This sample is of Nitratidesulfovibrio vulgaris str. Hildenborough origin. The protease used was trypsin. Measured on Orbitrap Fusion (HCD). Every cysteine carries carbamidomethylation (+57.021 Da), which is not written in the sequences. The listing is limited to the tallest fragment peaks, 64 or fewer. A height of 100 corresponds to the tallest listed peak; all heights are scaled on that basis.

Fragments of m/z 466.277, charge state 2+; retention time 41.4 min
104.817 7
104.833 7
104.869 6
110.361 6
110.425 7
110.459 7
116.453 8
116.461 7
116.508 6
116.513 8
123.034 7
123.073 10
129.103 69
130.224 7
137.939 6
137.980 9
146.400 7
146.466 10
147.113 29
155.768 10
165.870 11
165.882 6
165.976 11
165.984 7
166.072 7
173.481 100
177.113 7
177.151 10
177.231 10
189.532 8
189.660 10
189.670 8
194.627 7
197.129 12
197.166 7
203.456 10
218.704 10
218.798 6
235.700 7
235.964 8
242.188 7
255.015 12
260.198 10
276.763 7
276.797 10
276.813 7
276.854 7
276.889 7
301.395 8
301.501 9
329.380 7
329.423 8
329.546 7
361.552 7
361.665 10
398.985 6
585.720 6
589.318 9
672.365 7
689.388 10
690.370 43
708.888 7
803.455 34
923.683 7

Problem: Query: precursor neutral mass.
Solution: 930.539 Da, which is the difference m/z − 1.00728 multiplied by 2.

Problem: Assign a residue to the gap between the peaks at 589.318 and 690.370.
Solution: That is a gap of 101.052, so it matches threonine (T) (residue mass 101.048).

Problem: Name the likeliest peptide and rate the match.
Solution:
1) KLTAEELK (prob. 99%)

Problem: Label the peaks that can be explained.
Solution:
ion	m/z
y1-18	129.103
y6	690.370
y7	803.455
y1	147.113
y2	260.198
y5	589.318
b6	672.365
b2	242.188

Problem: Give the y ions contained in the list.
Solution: y1, y2, y5, y6 and y7.

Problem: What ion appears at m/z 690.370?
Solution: It is y6 at m/z 690.370: the last 6 residues (TAEELK), charge 1+.

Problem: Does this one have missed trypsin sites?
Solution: It contains 1, located after K1.